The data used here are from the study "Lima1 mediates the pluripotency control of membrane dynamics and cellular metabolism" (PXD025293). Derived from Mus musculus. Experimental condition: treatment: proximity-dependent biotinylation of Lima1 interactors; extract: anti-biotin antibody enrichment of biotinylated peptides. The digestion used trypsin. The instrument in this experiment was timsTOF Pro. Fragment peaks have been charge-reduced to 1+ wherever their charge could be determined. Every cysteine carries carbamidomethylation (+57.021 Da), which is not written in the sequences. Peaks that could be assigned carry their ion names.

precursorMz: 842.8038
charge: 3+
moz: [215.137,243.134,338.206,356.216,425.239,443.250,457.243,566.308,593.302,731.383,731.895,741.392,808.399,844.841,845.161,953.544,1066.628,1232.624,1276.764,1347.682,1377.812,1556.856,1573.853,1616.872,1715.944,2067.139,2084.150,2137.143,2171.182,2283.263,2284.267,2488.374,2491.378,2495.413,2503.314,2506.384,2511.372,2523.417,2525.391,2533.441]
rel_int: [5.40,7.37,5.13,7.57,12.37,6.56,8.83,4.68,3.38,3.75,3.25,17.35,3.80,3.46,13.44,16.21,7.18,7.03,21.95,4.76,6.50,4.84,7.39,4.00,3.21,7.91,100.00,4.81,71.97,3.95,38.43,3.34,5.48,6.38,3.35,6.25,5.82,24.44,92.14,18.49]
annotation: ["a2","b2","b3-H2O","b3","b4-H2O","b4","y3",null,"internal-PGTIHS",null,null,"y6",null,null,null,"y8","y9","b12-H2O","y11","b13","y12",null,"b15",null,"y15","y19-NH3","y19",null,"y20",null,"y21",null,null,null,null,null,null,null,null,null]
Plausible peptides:
  ELLSPGTIHSNTPLILVNAVYFK [99%]
PTMs: none
Molecular formula: C118H188N28O33
Precursor error: +0.1 ppm
Cleavages seen: 11 of 22
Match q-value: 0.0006
From protein: SPI3C (Serpinb6c, Q8VHQ0)
Residues: 150-172
Protein's organism: Mus musculus
Precursor neutral mass: 2525.390 Da
Order not shown by the fragments: E1-L2, P5-I8, H9-N11, L16-V17, N18-V20, Y21-K23